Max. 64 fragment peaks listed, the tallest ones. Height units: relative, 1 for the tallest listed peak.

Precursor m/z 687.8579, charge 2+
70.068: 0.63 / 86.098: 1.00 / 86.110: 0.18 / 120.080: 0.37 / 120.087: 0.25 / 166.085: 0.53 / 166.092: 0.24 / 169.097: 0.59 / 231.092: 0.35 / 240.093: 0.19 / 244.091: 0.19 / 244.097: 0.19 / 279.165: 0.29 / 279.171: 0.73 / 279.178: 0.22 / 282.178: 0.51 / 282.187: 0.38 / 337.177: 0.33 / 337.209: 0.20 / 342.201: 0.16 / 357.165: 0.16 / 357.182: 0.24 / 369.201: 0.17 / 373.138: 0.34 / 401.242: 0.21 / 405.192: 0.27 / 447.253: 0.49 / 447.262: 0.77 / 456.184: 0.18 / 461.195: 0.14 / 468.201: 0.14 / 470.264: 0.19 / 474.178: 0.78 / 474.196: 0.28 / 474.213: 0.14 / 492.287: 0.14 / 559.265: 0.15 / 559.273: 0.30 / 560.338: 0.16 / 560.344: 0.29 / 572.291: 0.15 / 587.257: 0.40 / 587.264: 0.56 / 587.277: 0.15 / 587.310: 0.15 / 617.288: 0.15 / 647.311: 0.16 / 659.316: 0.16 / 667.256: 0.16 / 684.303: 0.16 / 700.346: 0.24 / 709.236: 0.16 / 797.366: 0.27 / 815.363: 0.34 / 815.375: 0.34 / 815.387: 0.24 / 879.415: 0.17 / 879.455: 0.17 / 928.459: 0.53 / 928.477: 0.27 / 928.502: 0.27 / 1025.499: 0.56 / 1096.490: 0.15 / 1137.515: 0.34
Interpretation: TEQDIIDLPALF
Chance of being right: 99%
Mods: none; Formula: C63H99N13O21; Matched intensity: 41%; Bond coverage: 8 of 11; Order not fixed by the main ion series: T1-D4
Peaks accounted for: 166.085 = y1, 279.171 = y2, 447.262 = y4, 560.344 = y5, 474.178 = b4, 587.264 = b5, 700.346 = b6, 815.375 = b7, 928.459 = b8, 1025.499 = b9, 797.366 = b7-H2O, 559.273 = a5, 282.178 = int(LPA), 342.201 = int(DII), 86.098 = imm L/I, 120.080 = imm F

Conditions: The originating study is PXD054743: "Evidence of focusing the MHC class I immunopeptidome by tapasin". The sample was taken from Homo sapiens. The study asks whether the peptide-editing chaperone tapasin focuses the MHC class I peptide repertoire toward high-affinity ligands. MHC class I peptides were eluted from 721.220 cells engineered to express tapasin and one of three closely related allomorphs: HLA-B*44:02 (tapasin dependent), HLA-B*44:05 (tapasin independent) or HLA-B*44:05 W147A (tapasin dependent). The peptides of each line were fractionated into pools and analysed by mass spectrometry. The sample: strain: LCL 721.220; material: B-lymphoblast cell line; genotype: HLA-B*44:05 W147A mutant with tapasin; extract: MHC class I immunoaffinity purified peptides, acid eluted; fraction: 1. The peptides went into the measurement without being digested by a protease. Instrument | TripleTOF 5600.